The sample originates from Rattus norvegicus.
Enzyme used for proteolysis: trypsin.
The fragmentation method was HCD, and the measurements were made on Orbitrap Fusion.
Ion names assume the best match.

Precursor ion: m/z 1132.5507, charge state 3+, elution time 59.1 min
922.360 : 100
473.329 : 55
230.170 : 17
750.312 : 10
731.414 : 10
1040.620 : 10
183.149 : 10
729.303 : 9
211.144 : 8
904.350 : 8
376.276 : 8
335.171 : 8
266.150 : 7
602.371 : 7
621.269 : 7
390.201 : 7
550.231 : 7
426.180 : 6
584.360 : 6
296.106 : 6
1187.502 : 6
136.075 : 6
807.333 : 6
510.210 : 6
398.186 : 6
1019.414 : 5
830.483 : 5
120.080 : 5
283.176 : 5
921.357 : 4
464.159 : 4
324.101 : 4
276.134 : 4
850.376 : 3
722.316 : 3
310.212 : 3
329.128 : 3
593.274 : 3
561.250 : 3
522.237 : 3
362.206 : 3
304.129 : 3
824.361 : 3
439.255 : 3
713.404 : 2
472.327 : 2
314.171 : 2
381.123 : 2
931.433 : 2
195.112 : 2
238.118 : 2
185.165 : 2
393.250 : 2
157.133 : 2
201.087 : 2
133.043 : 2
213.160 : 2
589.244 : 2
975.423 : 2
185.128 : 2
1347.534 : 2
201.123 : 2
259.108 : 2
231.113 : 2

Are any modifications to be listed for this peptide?
Yes. What should be reported: a TMT 6/10/11-plex tag on the N-terminus, carbamidomethylation on C1, carbamidomethylation on C2, carbamidomethylation on C10 and a TMT 6/10/11-plex tag on K26.

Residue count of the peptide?
Its length is 26 residues.

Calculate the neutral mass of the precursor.
3394.630 Da = 3 × (m/z − 1.00728).

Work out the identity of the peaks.
376.276 -> y1 +K(tmt); 473.329 -> y2 +P; 602.371 -> y3 +E; 731.414 -> y4 +E; 830.483 -> y5 +V; 1040.620 -> y7 +PL; 390.201 -> b1 +(tmt)-C(cam); 550.231 -> b2 +C(cam); 621.269 -> b3 +A; 750.312 -> b4 +E; 807.333 -> b5 +G; 922.360 -> b6 +D; 1019.414 -> b7 +P; 1187.502 -> b9 +PA; 1347.534 -> b10 +C(cam); 584.360 -> y3-H2O; 713.404 -> y4-H2O; 904.350 -> b6-H2O; 362.206 -> a1; 522.237 -> a2; 593.274 -> a3; 722.316 -> a4; 157.133 -> internal LA-CO; 183.149 -> internal PL-CO; 185.128 -> internal LA; 185.165 -> internal VL-CO; 195.112 -> internal PP; 201.087 -> internal AE; 201.123 -> internal TV; 211.144 -> internal PL; 213.160 -> internal VL; 266.150 -> internal PPA; 276.134 -> internal FQ; 296.106 -> internal C(cam)Y-CO; 310.212 -> internal PLV; 314.171 -> internal LAE; 324.101 -> internal C(cam)Y; 329.128 -> internal PAC(cam); 381.123 -> internal C(cam)YG; 426.180 -> internal PPAC(cam); 439.255 -> internal PLVE; 589.244 -> internal PPAC(cam)Y; 120.080 -> imm. F; 133.043 -> imm. C(cam); 136.075 -> imm. Y; 230.170 -> intact tag

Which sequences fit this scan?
{"(tmt)-C(cam)C(cam)AEGDPPAC(cam)YGTVLAEFQPLVEEPK(tmt)": "99%"}

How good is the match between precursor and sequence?
We calculate m/z 1132.5503, so the error is +0.4 ppm.